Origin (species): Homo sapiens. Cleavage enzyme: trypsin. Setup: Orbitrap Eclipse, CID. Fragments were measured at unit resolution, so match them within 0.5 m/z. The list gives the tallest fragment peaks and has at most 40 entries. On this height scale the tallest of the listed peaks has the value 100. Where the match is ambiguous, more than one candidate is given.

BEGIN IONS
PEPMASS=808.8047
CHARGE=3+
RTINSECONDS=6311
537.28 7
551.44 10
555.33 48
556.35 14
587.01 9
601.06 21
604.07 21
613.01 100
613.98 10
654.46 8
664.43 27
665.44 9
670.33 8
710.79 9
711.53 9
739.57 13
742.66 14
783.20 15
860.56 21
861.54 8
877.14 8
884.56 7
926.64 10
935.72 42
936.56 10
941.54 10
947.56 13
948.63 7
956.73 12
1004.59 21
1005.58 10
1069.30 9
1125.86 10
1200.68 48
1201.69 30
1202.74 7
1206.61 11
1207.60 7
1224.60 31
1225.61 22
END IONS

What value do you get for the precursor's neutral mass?
Result 2423.392 Da; calc: (m/z − 1.00728) × 3.

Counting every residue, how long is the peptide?
20 residues long.

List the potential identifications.
(tmtpro)-FVLPVSGPVPWGTEVPGLIR
Certainty: 99%

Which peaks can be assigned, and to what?
m/z 537.28: y5-H2O
m/z 551.44: b2 or b8 2+
m/z 555.33: y5
m/z 556.35: y5 isotope
m/z 613.01: y11 2+
m/z 654.46: y6
m/z 664.43: b3
m/z 665.44: b3 isotope
m/z 710.79: y13 2+
m/z 739.57: y14 2+
m/z 742.66: b11 2+
m/z 783.20: y15 2+
m/z 860.56: b5
m/z 861.54: b5 isotope
m/z 877.14: b14-H2O 2+
m/z 884.56: y8
m/z 926.64: b15-H2O 2+
m/z 935.72: b15 2+
m/z 941.54: y9
m/z 947.56: b6
m/z 948.63: b6 isotope
m/z 1004.59: b7
m/z 1005.58: b7 isotope
m/z 1069.30: b18 2+
m/z 1125.86: b19 2+
m/z 1200.68: b9
m/z 1201.69: b9 isotope
m/z 1206.61: y11-H2O
m/z 1224.60: y11
m/z 1225.61: y11 isotope

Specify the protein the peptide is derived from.
Protein OSCP1 (OSCP1, Q8WVF1), residues 198 to 217.

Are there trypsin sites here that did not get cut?
No.

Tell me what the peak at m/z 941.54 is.
The ion at m/z 941.54 is y9, corresponding to the last 9 residues (GTEVPGLIR), charge 1+.